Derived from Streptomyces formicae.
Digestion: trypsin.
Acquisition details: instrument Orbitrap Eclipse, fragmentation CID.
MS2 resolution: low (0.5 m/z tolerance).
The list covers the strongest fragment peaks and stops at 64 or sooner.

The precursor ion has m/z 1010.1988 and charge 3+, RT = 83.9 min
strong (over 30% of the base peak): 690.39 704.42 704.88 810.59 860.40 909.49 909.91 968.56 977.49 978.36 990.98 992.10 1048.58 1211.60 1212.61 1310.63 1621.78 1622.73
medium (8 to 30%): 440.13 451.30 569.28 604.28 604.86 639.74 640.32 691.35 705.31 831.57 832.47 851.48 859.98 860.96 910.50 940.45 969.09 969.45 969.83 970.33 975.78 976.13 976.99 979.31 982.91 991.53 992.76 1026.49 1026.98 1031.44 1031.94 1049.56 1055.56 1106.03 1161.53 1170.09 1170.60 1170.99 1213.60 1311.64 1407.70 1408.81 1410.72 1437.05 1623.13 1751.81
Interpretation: [TMTpro]-VWQLHPAAAEPDVVYAGTEPAALYR
Chance of being right: 0.99
Theoretical neutral mass: 3027.5779 Da
Share of listed intensity explained: 63%
Cleavages seen: 14 of 24
From protein: Exo-alpha-sialidase (KY5_0966, A0A291Q3E1)
Observed mass: 3027.575 Da
Order not shown by the fragments: V1-L4, P6-A7, P11-D12, G17-T18, P20-A22, L23-R25
Identified fragments: 451.30 = y3 +LYR; 690.39 = y6 +PAA; 977.49 = y9 +GTE; 1048.58 = y10 +A; 1211.60 = y11 +Y; 1310.63 = y12 +V; 1621.78 = y15 +PDV; 831.57 = b4; 968.56 = b5 +H; 569.28 = b7 2+ +PA; 604.28 = b8 2+ +A; 640.32 = b9 2+ +A; 1407.70 = b10 +E; 704.42 = b10 2+; 810.59 = b12 2+ +PD; 860.40 = b13 2+ +V; 909.49 = b14 2+ +V; 990.98 = b15 2+ +Y; 1026.49 = b16 2+ +A; 1106.03 = b18 2+ +GT; 1170.09 = b19 2+ +E; 1031.44 = y20 2+ or y10-NH3; 691.35 = y6 isotope; 978.36 = y9 isotope; 1049.56 = y10 isotope; 1212.61 = y11 isotope; 1311.64 = y12 isotope; 1408.81 = b10 isotope; 1622.73 = y15 isotope